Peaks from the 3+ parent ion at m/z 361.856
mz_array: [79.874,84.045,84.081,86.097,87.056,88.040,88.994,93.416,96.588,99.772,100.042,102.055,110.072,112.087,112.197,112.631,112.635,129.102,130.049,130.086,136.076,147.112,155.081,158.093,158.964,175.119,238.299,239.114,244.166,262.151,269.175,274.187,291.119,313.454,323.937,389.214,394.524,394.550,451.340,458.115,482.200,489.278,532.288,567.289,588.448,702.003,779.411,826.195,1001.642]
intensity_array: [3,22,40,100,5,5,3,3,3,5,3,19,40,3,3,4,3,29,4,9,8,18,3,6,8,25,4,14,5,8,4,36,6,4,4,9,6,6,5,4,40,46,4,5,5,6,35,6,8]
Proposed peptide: HTNEIVQSR
Probability: 95%
Other contenders: none
Mods: none | Elemental formula: C44H74N16O16 | Monoisotopic mass: 1082.5469 Da | Share of listed intensity explained: 51% | Bond coverage: 5 of 8 | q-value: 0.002 | Protein match: Putative f1 (G4V672) | Precursor neutral mass: 1082.546 Da
Fragment annotation: immonium L/I (86.10), y4 (489.28), b4 (482.20), immonium H (110.07), y1 (175.12), immonium E-H2O (84.05), immonium E (102.06), b2 (239.11), y2 (262.15), y1-NH3 (158.09), immonium N (87.06), immonium R-NH3 (112.09)

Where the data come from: Taxon: Schistosoma mansoni. Experimental condition: material: esophageal fragment; time: adult, 45 days after mouse infection. Cleavage enzyme: trypsin.